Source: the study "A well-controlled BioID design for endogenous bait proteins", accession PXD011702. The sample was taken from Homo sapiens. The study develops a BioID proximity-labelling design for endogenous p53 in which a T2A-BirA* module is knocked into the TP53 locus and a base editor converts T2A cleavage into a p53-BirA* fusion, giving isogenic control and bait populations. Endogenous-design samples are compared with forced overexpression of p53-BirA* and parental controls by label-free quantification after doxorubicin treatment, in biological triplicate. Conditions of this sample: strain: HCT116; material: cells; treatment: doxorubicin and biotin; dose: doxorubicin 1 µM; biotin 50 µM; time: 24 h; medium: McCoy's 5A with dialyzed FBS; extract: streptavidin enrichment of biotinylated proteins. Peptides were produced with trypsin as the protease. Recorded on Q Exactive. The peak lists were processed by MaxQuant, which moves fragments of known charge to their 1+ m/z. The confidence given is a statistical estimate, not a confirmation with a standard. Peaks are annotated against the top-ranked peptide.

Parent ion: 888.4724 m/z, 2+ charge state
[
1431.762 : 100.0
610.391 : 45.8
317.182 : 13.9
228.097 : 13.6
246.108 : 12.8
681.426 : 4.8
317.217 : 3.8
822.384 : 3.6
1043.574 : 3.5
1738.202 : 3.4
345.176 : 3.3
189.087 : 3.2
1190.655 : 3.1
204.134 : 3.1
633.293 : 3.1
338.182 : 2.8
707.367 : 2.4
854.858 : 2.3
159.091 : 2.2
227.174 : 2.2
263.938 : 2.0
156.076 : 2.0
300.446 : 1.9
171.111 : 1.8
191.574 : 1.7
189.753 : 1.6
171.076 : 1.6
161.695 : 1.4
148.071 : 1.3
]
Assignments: 204.134: y2; 317.217: y3; 610.391: y6; 681.426: y7; 1190.655: y11; 1431.762: y14; 189.087: b2; 246.108: b3; 345.176: b4; 171.076: b2-H2O; 228.097: b3-H2O; 317.182: a4; 171.111: internal LG
Assignment: TSGVPSGFNFTAPPVLGK 0.99
Chemical formula: C82H126N20O24
Mass error: +2.7 ppm
Cleavages seen: 8 of 17
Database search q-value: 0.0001
Order taken from the database: T1-S2, P5-G7, F8-T11, P13-V15, G17-K18